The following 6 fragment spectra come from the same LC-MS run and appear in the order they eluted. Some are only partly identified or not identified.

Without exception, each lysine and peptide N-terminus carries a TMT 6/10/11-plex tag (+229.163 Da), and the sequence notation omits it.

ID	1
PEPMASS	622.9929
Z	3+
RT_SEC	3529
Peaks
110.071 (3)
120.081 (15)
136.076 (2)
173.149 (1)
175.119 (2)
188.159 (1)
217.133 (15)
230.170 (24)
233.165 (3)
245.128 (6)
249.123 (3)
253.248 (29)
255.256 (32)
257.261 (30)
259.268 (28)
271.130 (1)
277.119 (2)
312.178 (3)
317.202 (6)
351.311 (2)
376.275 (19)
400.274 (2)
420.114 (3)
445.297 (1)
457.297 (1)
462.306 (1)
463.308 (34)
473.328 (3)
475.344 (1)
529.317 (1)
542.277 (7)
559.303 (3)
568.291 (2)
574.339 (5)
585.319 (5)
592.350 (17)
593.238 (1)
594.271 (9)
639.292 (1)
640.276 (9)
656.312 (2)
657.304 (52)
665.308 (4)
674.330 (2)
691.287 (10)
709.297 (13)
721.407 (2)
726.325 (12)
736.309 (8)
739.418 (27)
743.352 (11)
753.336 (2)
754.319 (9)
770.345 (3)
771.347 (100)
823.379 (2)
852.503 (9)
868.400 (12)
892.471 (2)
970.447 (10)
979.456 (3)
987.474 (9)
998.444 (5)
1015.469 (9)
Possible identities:
  SD[-18.0106]QDNPFIFESK, probability 80%
Precursor neutral mass: 1865.957 Da
Assignments:
m/z 771.347: b5
m/z 657.304: b4
m/z 463.308: y2
m/z 739.418: y4
m/z 230.170: intact tag
m/z 376.275: y1
m/z 592.350: y3
m/z 120.081: imm(F)
m/z 217.133: int PF-CO
m/z 868.400: b6
m/z 743.352: a5
m/z 987.474: a7
m/z 754.319: b5-NH3
m/z 852.503: y5
m/z 1015.469: b7
m/z 640.276: b4-NH3
m/z 542.277: b3
m/z 245.128: int PF
m/z 317.202: b1
m/z 998.444: b7-NH3
m/z 574.339: y3-H2O
m/z 249.123: int FE-CO
m/z 721.407: y4-H2O
m/z 277.119: int FE
m/z 753.336: b5-H2O
m/z 639.292: b4-H2O
m/z 445.297: y2-H2O

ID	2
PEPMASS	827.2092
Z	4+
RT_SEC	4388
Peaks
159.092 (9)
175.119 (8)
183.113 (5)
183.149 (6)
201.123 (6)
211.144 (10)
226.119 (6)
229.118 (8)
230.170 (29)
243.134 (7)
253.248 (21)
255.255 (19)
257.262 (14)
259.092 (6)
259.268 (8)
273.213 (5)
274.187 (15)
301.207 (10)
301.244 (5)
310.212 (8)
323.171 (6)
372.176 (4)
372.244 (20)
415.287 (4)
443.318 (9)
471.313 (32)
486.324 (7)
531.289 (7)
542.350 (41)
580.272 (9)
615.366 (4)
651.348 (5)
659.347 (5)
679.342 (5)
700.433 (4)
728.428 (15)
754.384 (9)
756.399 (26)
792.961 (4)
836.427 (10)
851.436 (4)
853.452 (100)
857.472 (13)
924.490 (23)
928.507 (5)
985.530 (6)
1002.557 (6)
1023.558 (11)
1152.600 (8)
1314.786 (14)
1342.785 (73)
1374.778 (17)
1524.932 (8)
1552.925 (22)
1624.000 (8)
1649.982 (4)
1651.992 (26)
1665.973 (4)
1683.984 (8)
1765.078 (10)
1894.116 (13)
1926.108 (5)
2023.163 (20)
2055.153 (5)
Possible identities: no peptide assigned
Precursor neutral mass: 3304.808 Da

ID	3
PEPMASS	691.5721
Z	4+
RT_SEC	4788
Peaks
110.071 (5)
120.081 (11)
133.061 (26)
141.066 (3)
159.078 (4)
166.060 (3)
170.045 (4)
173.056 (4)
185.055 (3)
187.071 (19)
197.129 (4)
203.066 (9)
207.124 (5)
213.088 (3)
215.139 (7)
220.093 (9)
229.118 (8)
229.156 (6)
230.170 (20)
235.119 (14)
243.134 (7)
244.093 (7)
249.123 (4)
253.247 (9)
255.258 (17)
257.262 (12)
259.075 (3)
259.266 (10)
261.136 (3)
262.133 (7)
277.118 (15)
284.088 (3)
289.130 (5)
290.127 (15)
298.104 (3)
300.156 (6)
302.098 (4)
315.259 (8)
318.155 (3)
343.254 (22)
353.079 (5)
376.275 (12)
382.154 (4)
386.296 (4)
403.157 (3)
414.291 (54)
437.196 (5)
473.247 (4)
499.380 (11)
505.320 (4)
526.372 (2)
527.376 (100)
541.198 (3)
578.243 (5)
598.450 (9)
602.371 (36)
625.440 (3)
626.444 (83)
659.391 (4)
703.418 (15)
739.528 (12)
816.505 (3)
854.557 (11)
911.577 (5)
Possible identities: unidentified
Precursor neutral mass: 2762.259 Da

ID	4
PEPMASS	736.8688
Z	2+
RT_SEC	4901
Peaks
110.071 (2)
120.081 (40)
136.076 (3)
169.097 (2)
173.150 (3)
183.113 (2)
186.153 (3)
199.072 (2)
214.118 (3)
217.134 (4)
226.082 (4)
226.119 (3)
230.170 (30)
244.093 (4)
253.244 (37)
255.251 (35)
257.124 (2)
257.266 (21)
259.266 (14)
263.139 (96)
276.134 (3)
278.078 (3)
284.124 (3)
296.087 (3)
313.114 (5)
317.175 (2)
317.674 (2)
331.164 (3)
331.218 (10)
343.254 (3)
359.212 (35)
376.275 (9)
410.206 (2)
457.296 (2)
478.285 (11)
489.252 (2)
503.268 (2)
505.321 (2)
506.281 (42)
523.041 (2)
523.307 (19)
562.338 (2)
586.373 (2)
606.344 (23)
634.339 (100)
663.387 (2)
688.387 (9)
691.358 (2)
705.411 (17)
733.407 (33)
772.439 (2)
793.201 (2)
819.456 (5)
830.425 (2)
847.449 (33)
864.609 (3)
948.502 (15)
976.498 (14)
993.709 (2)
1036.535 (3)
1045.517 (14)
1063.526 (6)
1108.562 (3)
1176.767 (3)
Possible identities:
  EFQVNESFPF, probability 99%
Precursor error: +3.0 ppm
Precursor neutral mass: 1471.723 Da
Cleavage: one end was not made by the enzyme
Assignments:
m/z 634.339: b3
m/z 263.139: y2
m/z 506.281: b2
m/z 120.081: imm(F)
m/z 359.212: b1
m/z 733.407: b4
m/z 847.449: b5
m/z 230.170: intact tag
m/z 606.344: a3
m/z 705.411: a4
m/z 948.502: a6
m/z 1045.517: b7-H2O
m/z 976.498: b6
m/z 478.285: a2
m/z 331.218: a1
m/z 1063.526: b7
m/z 819.456: a5
m/z 244.093: int NE
m/z 226.082: int NE-H2O
m/z 214.118: int VN
m/z 276.134: int FQ
m/z 830.425: b5-NH3
m/z 410.206: y3

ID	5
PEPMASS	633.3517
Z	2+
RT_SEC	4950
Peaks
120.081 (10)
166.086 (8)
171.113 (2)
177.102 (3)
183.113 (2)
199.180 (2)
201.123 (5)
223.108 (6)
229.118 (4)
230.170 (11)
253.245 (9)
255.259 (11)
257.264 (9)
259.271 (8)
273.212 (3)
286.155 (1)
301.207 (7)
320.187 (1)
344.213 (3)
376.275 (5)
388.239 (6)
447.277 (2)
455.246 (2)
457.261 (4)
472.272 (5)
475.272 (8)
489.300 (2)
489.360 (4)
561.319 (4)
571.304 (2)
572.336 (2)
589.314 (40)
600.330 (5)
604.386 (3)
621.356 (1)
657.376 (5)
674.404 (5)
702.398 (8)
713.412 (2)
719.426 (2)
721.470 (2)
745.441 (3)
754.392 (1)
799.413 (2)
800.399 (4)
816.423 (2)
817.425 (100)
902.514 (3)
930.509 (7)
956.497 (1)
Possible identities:
  ASSNLDLLGF, probability 99%
Precursor error: +1.8 ppm
Precursor neutral mass: 1264.689 Da
Cleavage: one end was not made by the enzyme
Assignments:
m/z 817.425: b6
m/z 589.314: b4
m/z 230.170: intact tag
m/z 120.081: imm(F)
m/z 475.272: b3
m/z 166.086: y1
m/z 702.398: b5
m/z 930.509: b7
m/z 301.207: b1
m/z 388.239: b2
m/z 223.108: y2
m/z 201.123: int LD-CO
m/z 674.404: a5
m/z 800.399: b6-NH3
m/z 561.319: a4
m/z 229.118: int LD
m/z 457.261: b3-H2O
m/z 273.212: a1
m/z 902.514: a7
m/z 799.413: b6-H2O
m/z 571.304: b4-H2O
m/z 447.277: a3
m/z 171.113: int LG

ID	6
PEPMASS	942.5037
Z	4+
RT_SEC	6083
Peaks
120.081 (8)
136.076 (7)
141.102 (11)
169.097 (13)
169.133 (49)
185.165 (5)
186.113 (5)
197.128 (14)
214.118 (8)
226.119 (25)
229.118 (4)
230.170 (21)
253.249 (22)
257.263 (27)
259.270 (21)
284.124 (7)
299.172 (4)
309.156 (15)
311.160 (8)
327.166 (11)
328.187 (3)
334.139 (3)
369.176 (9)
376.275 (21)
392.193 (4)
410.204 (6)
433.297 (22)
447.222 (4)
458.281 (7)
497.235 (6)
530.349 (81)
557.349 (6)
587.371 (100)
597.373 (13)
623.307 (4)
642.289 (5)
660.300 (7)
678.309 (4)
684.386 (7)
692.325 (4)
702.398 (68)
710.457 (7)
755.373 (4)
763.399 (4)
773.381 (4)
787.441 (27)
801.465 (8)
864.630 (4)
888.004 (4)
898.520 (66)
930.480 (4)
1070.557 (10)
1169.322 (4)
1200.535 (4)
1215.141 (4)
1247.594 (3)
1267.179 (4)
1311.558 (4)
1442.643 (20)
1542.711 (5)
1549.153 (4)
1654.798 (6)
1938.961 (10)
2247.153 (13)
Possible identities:
  VEVTEPADFTVKEDNNLSLIEYELVNVVE selected as M+1, probability 55%
Precursor neutral mass: 3765.986 Da (M+1 peak)
Assignments:
m/z 787.441: b5
m/z 230.170: intact tag
m/z 2247.153: b16
m/z 1070.557: b8
m/z 120.081: imm(F)
m/z 136.076: imm(Y)
m/z 458.281: b2
m/z 557.349: b3
m/z 888.004: b12(2+)
m/z 229.118: y2-H2O
m/z 1215.141: b18-H2O(2+)
m/z 328.187: y3-H2O

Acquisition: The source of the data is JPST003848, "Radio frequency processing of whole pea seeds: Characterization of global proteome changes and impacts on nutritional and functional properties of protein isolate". Sample organism: Lathyrus oleraceus subsp. oleraceus. The sample: material: seed protein isolate. Protease for the digest: trypsin. These spectra were measured on Q Exactive.